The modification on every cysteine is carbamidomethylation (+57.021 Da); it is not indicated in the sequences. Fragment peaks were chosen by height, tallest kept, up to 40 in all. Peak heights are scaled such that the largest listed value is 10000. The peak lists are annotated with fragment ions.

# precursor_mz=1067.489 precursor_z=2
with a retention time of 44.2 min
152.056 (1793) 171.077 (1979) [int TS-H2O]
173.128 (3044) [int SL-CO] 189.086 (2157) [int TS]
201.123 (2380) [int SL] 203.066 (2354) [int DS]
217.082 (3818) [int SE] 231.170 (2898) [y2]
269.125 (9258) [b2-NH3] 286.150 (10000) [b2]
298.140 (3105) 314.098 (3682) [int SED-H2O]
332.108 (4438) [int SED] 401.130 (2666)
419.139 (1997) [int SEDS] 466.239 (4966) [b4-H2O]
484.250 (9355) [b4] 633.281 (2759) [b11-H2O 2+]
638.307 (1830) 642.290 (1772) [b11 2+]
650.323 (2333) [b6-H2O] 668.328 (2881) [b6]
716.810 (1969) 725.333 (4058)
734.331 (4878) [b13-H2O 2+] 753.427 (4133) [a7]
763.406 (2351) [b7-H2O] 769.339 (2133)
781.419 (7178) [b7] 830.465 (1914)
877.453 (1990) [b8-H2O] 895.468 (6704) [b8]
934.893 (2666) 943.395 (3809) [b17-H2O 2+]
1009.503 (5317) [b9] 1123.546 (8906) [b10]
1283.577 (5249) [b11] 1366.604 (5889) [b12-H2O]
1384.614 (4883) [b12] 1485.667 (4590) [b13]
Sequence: ERPTPSLNNNCTTSEDSLV - very high
PTMs: only the fixed ones; Elemental formula: C85H140N26O36S; Theoretical neutral mass: 2132.9644 Da; Bonds covered: 11 of 18; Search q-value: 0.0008; Source protein: Bifunctional glutamate/proline--tRNA ligase (EPRS1, P07814); Location: 734-752; Precursor neutral mass: 2132.963 Da; Specificity: one end was not made by the enzyme; Order not shown by the fragments: E1-R2, P3-T4, P5-S6, S14-S17, L18-V19

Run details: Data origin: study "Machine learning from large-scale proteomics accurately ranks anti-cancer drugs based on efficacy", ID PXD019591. The sample comes from Homo sapiens. Recorded for this sample: material: cancer cell line. The proteins underwent trypsin digestion. Note that the instrument was Q Exactive Plus.